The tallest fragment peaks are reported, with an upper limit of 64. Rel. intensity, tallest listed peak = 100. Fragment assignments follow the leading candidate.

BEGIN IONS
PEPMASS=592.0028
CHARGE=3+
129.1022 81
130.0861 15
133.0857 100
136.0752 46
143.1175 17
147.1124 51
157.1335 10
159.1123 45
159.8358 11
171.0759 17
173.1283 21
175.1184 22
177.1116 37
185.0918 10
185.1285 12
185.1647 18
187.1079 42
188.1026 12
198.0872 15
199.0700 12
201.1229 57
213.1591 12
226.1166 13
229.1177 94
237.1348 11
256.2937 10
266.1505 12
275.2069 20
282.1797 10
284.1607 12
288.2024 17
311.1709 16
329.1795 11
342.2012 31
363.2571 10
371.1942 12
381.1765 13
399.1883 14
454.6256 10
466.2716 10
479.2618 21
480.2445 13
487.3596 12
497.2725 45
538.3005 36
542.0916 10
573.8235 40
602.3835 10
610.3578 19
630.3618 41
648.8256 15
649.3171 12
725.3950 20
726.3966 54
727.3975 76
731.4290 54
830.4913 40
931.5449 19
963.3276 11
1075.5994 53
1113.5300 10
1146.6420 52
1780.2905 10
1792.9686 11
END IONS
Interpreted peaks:
y1-H2O	129.1022
y6	731.4290
y10	1075.5994
y11	1146.6420
y1	147.1124
b5-H2O	497.2725
y12++	630.3618
y11++	573.8235
y7	830.4913
y10++	538.3005
y2	275.2069
b6-H2O	610.3578
y8	931.5449
b3-H2O	311.1709
b2-H2O	198.0872
y1-NH3	130.0861
b4-NH3	399.1883
y4	487.3596
a2	188.1026
b2-NH3	199.0700
b3	329.1795
y8++	466.2716
y5	602.3835
Call: QSISVLAGSTVEDVLKK
Estimated confidence: 0.99
Modifications: none | Elemental formula: C77H136N20O27 | Explained intensity: 41% | Bonds covered: 11 of 16 | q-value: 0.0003 | Protein match: Transcobalamin-2 (TCN2, P20062) | Position in protein: 345-361 | Species: Homo sapiens | Neutral mass: 1772.987 Da | Residues whose order the peaks leave open: Q1-I3, S4-V5, G8-S9, V14-L15

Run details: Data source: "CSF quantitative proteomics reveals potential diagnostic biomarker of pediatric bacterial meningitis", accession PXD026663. organism=Homo sapiens. Experimental condition: material: cerebrospinal fluid. The proteins were cleaved with trypsin. Acquisition was done on Q Exactive. Charge deconvolution was applied to those fragments whose charge was readable.